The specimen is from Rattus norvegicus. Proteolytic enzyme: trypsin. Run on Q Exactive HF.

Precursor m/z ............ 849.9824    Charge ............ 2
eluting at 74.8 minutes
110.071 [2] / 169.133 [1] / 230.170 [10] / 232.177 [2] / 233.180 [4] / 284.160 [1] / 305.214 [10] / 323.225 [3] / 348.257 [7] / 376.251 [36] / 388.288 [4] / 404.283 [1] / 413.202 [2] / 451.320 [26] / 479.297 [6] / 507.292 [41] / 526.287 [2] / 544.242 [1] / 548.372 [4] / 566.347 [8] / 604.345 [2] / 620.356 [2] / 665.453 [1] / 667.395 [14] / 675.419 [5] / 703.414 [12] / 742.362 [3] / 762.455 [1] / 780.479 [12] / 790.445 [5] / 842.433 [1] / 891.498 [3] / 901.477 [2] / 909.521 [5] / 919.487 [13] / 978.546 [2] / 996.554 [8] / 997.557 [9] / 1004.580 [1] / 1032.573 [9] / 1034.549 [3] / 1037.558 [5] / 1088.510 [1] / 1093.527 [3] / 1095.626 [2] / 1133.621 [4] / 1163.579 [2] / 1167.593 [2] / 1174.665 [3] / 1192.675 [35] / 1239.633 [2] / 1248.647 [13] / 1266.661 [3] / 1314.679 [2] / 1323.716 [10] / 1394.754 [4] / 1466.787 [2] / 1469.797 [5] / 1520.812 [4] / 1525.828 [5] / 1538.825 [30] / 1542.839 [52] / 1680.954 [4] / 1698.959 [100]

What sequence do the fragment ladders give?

The precursor at m/z 849.9824, charge 2+, has a neutral mass of 1697.950 Da.

y series, reading in from the C-terminus, initial value water plus a proton (19.018):
y1 451.320: +432.302 = K(+304.21)
y2 566.347: +115.027 = D
y3 667.395: +101.048 = T
y4 780.479: +113.084 = L/I
y5 909.521: +129.042 = E
y6 996.554: +87.033 = S
y7 1095.626: +99.072 = V
y8 1192.675: +97.049 = P
y9 1323.716: +131.041 = M
Intact peptide (MH+) less the final y ion: 375.24 = A with the terminal +304.21

b series, reading in from the N-terminus, initial value a proton (1.007):
b1 376.251: +375.244 = A with the terminal +304.21
b2 507.292: +131.041 = M
b3 604.345: +97.053 = P
b4 703.414: +99.069 = V
b5 790.445: +87.031 = S
b6 919.487: +129.042 = E
b7 1032.573: +113.086 = L/I
b8 1133.621: +101.048 = T
b9 1248.647: +115.026 = D
MH+ less water exceeds the last b ion by 432.30, corresponding to K(+304.21)

The spectrum is assigned to [+304.2071]-AMPVSELTDK[+304.2071], calculated mass 1697.952 Da. The ladders do not distinguish L from I.

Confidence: near certain
Assignments: 284.160 [int PVS], 305.214 [whole tag], 348.257 [a1], 376.251 [b1], 413.202 [int PVSE], 451.320 [y1], 479.297 [a2], 507.292 [b2], 526.287 [int PVSEL], 566.347 [y2], 604.345 [b3], 667.395 [y3], 675.419 [a4], 703.414 [b4], 762.455 [a5], 780.479 [y4], 790.445 [b5], 891.498 [a6], 901.477 [b6-18], 909.521 [y5], 919.487 [b6], 978.546 [y6-18], 996.554 [y6], 997.557 [y6 13C], 1004.580 [a7], 1032.573 [b7], 1095.626 [y7], 1133.621 [b8], 1174.665 [y8-18], 1192.675 [y8], 1248.647 [b9], 1323.716 [y9], 1698.959 [precursor]